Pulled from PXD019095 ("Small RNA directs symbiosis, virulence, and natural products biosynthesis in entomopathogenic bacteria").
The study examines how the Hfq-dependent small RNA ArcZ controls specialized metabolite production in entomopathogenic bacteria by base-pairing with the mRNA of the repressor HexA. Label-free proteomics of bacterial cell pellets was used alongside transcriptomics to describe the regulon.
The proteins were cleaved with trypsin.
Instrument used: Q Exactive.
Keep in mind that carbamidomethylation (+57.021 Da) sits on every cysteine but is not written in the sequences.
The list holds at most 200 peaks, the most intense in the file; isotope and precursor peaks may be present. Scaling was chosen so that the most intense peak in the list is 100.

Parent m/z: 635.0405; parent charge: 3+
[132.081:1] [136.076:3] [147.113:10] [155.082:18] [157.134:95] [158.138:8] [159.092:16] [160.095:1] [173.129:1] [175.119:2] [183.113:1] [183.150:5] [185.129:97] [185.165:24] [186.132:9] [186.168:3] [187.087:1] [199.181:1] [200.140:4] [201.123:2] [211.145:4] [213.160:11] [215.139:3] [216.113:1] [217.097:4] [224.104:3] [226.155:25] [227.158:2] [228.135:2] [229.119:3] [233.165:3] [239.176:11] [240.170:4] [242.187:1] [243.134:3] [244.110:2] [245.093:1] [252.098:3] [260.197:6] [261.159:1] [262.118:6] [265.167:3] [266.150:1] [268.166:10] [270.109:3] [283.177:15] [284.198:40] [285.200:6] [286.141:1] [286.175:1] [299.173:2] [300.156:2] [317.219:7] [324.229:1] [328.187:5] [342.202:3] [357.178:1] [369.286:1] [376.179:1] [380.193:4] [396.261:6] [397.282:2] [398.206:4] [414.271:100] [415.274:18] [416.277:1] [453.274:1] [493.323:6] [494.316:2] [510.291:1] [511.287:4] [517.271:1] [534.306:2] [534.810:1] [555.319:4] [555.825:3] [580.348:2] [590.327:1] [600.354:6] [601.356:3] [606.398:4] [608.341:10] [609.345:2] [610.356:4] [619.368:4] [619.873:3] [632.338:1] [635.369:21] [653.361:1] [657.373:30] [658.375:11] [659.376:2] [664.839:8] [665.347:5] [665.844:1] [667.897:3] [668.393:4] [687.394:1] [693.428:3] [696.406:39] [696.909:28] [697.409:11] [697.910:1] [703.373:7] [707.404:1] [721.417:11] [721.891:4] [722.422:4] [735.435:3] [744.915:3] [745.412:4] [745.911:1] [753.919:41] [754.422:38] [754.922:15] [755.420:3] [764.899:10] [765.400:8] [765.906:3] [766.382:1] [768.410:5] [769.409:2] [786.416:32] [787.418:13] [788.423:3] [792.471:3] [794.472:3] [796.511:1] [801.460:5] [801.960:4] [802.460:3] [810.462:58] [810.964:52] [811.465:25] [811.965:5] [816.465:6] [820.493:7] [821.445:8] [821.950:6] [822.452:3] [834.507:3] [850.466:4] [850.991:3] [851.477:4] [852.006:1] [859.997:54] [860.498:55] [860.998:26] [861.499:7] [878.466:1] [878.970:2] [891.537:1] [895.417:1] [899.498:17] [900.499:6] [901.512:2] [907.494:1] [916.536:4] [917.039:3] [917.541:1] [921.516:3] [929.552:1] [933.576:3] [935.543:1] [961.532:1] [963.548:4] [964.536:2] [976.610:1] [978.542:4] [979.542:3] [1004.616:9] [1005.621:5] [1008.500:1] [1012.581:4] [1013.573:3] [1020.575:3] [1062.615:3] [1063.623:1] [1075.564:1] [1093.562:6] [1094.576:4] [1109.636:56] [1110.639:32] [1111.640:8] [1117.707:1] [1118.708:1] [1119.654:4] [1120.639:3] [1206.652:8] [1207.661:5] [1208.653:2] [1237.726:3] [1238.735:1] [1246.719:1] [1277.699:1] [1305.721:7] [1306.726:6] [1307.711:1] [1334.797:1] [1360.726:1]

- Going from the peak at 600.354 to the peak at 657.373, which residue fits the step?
  With a residue mass of 57.021, glycine (G) matches the gap of 57.019.

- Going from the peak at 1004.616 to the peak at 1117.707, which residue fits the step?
  The two peaks differ by 113.091; this matches leucine or isoleucine (L/I), residue mass 113.084.

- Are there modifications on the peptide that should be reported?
  Modifications to report: none.

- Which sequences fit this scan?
  ALVIDGPKPIIEGWPGLK
Chance of being right: 0.99

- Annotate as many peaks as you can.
  147.113 (y1), 155.082 (internal GP), 157.134 (a2), 158.138 (a2 isotope), 159.092 (immonium W), 160.095 (immonium W isotope), 183.150 (internal PI-CO), 185.129 (b2), 185.165 (internal LV-CO), 186.132 (b2 isotope), 186.168 (internal LV-CO isotope), 201.123 (internal ID-CO), 211.145 (internal PI), 213.160 (internal LV), 215.139 (internal IE-CO), 216.113 (internal GW-CO), 226.155 (internal PK), 227.158 (internal PK isotope), 229.119 (internal ID), 242.187 (y2-H2O), 243.134 (internal IE), 244.110 (internal GW), 260.197 (y2), 268.166 (internal PGL), 270.109 (internal DGP), 283.177 (internal GPK), 284.198 (b3), 285.200 (b3 isotope), 286.141 (internal IDG), 300.156 (internal IEG), 317.219 (y3), 324.229 (internal PII), 328.187 (internal VID), 369.286 (a4), 396.261 (y4-H2O), 397.282 (b4), 398.206 (internal DGPK), 414.271 (y4), 415.274 (y4 isotope), 416.277 (y4 2nd isotope), 453.274 (internal PIIE), 510.291 (internal PIIEG), 555.319 (y10++), 555.825 (y10++ isotope), 600.354 (y5), 601.356 (y5 isotope), 619.368 (y11++), 619.873 (y11++ isotope), 657.373 (y6), 658.375 (y6 isotope), 659.376 (y6 2nd isotope), 667.897 (y12++), 668.393 (y12++ isotope), 687.394 (y13-H2O++), 696.406 (y13++), 696.909 (y13++ isotope), 697.409 (y13++ 2nd isotope), 697.910 (y13++ 3rd isotope), 744.915 (y14-H2O++), 745.412 (y14-H2O++ isotope), 745.911 (y14-H2O++ 2nd isotope), 753.919 (y14++), 754.422 (y14++ isotope), 754.922 (y14++ 2nd isotope), 755.420 (y14++ 3rd isotope), 768.410 (y7-H2O), 769.409 (y7-H2O isotope), 786.416 (y7), 787.418 (y7 isotope), 788.423 (y7 2nd isotope), 794.472 (b8), 801.460 (y15-H2O++), 801.960 (y15-H2O++ isotope), 802.460 (y15-H2O++ 2nd isotope), 810.462 (y15++), 810.964 (y15++ isotope), 811.465 (y15++ 2nd isotope), 811.965 (y15++ 3rd isotope), 850.991 (y16-H2O++), 851.477 (y16-NH3++), 859.997 (y16++), 860.498 (y16++ isotope), 860.998 (y16++ 2nd isotope), 861.499 (y16++ 3rd isotope), 891.537 (b9), 899.498 (y8), 900.499 (y8 isotope), 901.512 (y8 2nd isotope), 916.536 (y17++), 917.039 (y17++ isotope), 917.541 (y17++ 2nd isotope), 976.610 (a10), 1004.616 (b10), 1005.621 (b10 isotope), 1012.581 (y9), 1013.573 (y9 isotope), 1109.636 (y10), 1110.639 (y10 isotope), 1111.640 (y10 2nd isotope), 1117.707 (b11), 1118.708 (b11 isotope), 1237.726 (y11), 1238.735 (y11 isotope), 1334.797 (y12)

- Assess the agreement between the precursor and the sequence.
  The calculated m/z is 635.0399, so the error is +0.9 ppm.

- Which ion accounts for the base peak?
  The signal at m/z 414.271 is annotated y4: the last 4 residues (PGLK), charge 1+.

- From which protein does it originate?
  Photopexin B (GPY51_19810, A0A6L9JTL4), residues 72 to 89.

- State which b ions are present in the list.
  b2, b3, b4, b8, b9, b10 and b11.